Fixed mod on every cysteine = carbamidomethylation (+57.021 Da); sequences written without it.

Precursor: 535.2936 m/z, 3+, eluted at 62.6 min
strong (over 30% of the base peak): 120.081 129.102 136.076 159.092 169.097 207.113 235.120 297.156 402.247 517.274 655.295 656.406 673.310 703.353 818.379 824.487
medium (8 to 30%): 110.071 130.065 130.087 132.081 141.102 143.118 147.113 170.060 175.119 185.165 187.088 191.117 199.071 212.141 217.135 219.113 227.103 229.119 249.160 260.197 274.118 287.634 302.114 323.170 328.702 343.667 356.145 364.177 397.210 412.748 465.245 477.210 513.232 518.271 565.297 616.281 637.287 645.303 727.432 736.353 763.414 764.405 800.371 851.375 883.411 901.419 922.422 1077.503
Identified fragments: 147.113 (y1 +K); 260.197 (y2 +L); 328.702 (y6(2+)); 727.432 (y7 +A); 824.487 (y8 +P); 412.748 (y8(2+)); 513.232 (b5); 129.102 (y1-H2O); 130.087 (y1-NH3); 199.071 (b2-H2O)
Best match: (+42.01)-SSPAQPAVPAPLADLK
Confidence: 0.90
Close rivals: none
Chemical formula: C72H118N18O23
Calculated monoisotopic mass: 1602.8617 Da
Protein: Aldehyde dehydrogenase 1A1 (Aldh1a1, P24549)
Protein's organism: Mus musculus
Measured neutral mass: 1602.859 Da
Residues whose order the peaks leave open: S1-Q5, P6-V8, P11-D14

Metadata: The study covers Homo sapiens and Mus musculus. Sample details: strain: C57BL/6; material: cerebellum; genotype: Sacs knockout; extract: whole tissue lysate (8 M urea); method: Orbitrap Exploris 480. Proteolysis: trypsin. Fragmentation | HCD.